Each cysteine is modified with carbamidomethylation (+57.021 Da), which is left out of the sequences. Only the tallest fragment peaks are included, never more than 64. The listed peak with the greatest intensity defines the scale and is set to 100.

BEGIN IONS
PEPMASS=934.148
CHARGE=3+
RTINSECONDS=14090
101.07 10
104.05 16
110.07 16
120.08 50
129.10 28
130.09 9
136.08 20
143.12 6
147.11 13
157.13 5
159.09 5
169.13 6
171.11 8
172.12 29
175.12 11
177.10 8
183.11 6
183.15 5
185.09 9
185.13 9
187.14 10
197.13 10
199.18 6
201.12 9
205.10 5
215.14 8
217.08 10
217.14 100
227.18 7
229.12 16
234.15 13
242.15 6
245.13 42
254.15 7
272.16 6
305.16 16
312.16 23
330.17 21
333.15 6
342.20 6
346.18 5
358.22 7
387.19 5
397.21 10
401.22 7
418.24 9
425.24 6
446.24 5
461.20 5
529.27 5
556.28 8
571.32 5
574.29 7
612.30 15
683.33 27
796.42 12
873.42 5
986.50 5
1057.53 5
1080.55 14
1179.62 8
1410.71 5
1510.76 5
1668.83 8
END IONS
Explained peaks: 101.07 -> imm Q, 104.05 -> imm M, 110.07 -> imm H, 120.08 -> imm F, 129.10 -> y(1)-H2O, 130.09 -> y(1)-NH3, 136.08 -> imm Y, 143.12 -> int(LG-CO), 147.11 -> y(1), 157.13 -> int(IA-CO), 171.11 -> int(LG), 177.10 -> int(GF-CO), 185.13 -> int(IA), 187.14 -> int(TL-CO), 197.13 -> int(TL-H2O), 199.18 -> int(IL-CO), 201.12 -> int(LD-CO), 205.10 -> int(GF), 215.14 -> int(TL), 217.08 -> int(DT), 217.14 -> a(2), 227.18 -> int(IL), 229.12 -> int(LD), 234.15 -> y(2), 242.15 -> int(LGA), 245.13 -> b(2), 312.16 -> int(LDT-H2O), 330.17 -> int(LDT), 333.15 -> int(GAGF), 342.20 -> int(ILD), 358.22 -> b(3), 387.19 -> int(DTLG), 397.21 -> y(3), 556.28 -> b(5)-H2O, 574.29 -> b(5), 612.30 -> y(5), 683.33 -> y(6), 796.42 -> y(7), 1057.53 -> y(20)(2+), 1080.55 -> y(9), 1179.62 -> y(10), 1510.76 -> y(13), 1668.83 -> y(15)
What it could be:
- MILDTLGAGFLGTTTEVFHIASQYSK [confident]
Mods: none
Formula: C127H198N30O39S
Theoretical neutral mass: 2799.4153 Da
Bond coverage: 14 of 25
Organism: Homo sapiens
Measured neutral mass: 2799.422 Da

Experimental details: The analysed material came from Homo sapiens. Experimental condition: material: peripheral blood mononuclear cells; treatment: inflammatory stimulation plus dexamethasone; extract: cytoplasmic proteins. The digestion used trypsin. Acquired with HCD fragmentation.